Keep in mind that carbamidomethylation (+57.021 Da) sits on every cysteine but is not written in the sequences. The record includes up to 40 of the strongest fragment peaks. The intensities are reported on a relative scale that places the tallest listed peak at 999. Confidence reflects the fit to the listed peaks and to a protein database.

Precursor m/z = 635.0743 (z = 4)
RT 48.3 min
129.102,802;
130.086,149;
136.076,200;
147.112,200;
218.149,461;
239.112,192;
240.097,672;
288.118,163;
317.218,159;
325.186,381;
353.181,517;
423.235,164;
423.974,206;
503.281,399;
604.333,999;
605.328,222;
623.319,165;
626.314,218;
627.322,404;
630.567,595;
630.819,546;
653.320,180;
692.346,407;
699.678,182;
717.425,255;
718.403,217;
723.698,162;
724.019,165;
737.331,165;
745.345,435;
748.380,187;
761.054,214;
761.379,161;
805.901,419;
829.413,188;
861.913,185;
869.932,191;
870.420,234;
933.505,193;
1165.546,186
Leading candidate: QQIATEKQDLEAEVSQLTGEVAK, carrying a sodium ion in place of a proton (+21.982 Da) at an undetermined site (0.90)
Peaks accounted for: y(1)-H2O at 129.102, y(1)-NH3 at 130.086, y(1) at 147.112, y(2) at 218.149, b(2)-H2O at 239.112, b(2)-NH3 at 240.097, int(TGE) at 288.118, y(3) at 317.218, b(3)-NH3 at 353.181, y(8)++ at 423.235, y(5) at 503.281, y(6) at 604.333, y(12)++ at 627.322, prec-H2O++++ at 630.567, prec-NH3++++ at 630.819, b(6)-H2O at 653.320, y(19)+++ at 699.678, y(7) at 717.425, b(13)-NH3++ at 745.345, y(14)++ at 748.380, y(21)+++ at 761.054, y(15)++ at 805.901, y(16)++ at 869.932

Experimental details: Biological source: Homo sapiens. The peptides result from digestion with trypsin. Fragment spectra were generated by HCD and measured on Q Exactive.